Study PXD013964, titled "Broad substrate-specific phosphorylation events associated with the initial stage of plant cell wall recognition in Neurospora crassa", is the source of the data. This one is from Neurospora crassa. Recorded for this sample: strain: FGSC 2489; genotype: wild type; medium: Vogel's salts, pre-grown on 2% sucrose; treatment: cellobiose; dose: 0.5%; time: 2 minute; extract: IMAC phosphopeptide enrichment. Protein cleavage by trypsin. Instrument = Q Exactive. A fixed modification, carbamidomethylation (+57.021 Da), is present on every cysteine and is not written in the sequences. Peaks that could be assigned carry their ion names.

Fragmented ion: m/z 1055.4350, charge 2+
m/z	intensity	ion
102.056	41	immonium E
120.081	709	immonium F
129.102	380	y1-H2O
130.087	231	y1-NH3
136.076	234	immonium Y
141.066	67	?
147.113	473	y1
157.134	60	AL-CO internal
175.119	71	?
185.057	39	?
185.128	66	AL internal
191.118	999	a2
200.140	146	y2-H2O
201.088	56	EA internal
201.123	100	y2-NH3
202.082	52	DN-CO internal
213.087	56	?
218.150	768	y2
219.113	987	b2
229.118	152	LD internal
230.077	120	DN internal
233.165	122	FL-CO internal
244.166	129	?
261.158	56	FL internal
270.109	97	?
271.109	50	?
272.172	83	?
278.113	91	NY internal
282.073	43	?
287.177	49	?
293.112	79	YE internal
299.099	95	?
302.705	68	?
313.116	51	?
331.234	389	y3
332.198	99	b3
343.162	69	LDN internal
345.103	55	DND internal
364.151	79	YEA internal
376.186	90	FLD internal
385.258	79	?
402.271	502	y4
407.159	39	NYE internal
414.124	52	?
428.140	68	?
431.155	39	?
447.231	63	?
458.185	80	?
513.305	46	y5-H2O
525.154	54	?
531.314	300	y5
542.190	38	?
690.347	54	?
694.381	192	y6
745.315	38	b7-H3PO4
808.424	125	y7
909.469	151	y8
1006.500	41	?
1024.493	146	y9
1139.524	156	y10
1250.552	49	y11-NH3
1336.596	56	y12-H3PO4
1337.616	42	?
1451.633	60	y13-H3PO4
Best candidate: AFLDNDS[+79.9663]QDDTNYEALAK
Posterior probability: 99%
Close rivals: none in contention
Calculated monoisotopic mass: 2108.8576 Da
Precursor error: -1.0 ppm
Bonds covered: 12 of 17
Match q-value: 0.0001
Organism: Neurospora crassa
Neutral mass: 2108.855 Da
Order taken from the database: A1-F2, D4-Q8